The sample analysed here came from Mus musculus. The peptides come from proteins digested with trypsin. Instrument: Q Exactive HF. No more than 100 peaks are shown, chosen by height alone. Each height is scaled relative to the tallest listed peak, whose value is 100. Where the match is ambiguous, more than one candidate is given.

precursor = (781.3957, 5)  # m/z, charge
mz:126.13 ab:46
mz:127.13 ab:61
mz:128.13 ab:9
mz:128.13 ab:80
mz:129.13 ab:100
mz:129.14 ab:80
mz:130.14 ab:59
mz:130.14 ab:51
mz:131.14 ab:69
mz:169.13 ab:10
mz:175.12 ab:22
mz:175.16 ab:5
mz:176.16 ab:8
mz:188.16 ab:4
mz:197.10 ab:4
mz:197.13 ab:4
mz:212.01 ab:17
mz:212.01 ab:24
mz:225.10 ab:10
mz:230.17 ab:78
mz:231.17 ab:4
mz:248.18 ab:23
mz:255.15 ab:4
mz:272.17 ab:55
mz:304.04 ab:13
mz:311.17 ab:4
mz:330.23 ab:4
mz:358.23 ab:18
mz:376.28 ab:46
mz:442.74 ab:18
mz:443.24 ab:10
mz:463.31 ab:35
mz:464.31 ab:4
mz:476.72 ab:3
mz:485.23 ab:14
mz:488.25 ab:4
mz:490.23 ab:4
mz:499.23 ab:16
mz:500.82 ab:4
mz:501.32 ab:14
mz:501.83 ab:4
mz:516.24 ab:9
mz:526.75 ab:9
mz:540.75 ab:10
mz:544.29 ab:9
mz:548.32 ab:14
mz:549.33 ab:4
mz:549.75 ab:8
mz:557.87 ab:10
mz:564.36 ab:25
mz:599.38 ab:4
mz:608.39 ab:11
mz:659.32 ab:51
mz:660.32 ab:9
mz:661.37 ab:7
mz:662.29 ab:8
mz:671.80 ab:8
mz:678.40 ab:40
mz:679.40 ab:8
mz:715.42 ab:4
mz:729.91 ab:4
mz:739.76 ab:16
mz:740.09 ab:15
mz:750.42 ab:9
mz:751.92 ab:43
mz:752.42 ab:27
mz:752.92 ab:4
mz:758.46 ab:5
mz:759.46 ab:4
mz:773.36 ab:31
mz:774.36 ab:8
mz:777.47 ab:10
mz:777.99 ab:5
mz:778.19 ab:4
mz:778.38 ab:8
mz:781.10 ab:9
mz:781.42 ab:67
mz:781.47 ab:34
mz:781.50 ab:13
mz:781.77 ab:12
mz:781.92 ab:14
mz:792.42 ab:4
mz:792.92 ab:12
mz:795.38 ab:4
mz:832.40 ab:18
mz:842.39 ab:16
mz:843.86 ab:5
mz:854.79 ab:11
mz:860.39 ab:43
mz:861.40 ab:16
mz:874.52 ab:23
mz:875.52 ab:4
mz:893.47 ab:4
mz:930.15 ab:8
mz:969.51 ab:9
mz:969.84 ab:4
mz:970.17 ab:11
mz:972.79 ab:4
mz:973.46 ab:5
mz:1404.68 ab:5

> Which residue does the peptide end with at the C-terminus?
It is lysine (K).

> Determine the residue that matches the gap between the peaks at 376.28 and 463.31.
The match is serine (S): gap 87.03, residue mass 87.03.

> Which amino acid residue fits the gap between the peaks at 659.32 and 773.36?
Observed difference: 114.04. Matching residue: asparagine (N). Residue mass: 114.04.

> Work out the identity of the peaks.
tag reporter at 126.13, tag reporter at 127.13, tag reporter at 128.13, tag reporter at 128.13, tag reporter at 129.13, tag reporter at 129.14, tag reporter at 130.14, tag reporter at 130.14, tag reporter at 131.14, PV-CO internal at 169.13, SH-CO internal at 197.10, PV internal at 197.13, SH internal at 225.10, cleaved tag at 230.17, cleaved tag 13C at 231.17, PVN internal at 311.17, a1 at 330.23, b1 at 358.23, y1 at 376.28, y2 at 463.31, y2 13C at 464.31, b7-H2O++ at 490.23, b7++ at 499.23, TREE internal at 516.24, b8-H2O++ at 540.75, b3 at 544.29, b8++ at 549.75, y3 at 564.36, b4 at 659.32, b4 13C at 660.32, y4-NH3 at 661.37, b10-H2O++ at 662.29, y4 at 678.40, y4 13C at 679.40, DLEK(+229.16) internal at 715.42, y15+++ at 739.76, y15+++ 13C at 740.09, y11++ at 751.92, y11++ 13C at 752.42, y11++ 13C2 at 752.92, b5 at 773.36, b5 13C at 774.36, y5 at 777.47, precursor-NH3^5 at 777.99, precursor-NH3^5 13C at 778.19, a6 at 832.40, b6-H2O at 842.39, b13++ at 843.86, y18+++ at 854.79, b6 at 860.39, b6 13C at 861.40, y6 at 874.52, y6 13C at 875.52, y21+++ at 969.51, y21+++ 13C at 969.84, y21+++ 13C2 at 970.17, b21+++ at 972.79

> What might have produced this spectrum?
(+229.16)-QGEDNSHTQDTEDLEK(+229.16)DTREELPVNTSK(+229.16) [confident]

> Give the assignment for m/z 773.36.
The m/z 773.36 peak is b5, meaning the first 5 residues (QGEDN), charge 1+.

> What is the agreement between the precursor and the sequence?
We calculate m/z 781.3950, so the error is +0.9 ppm.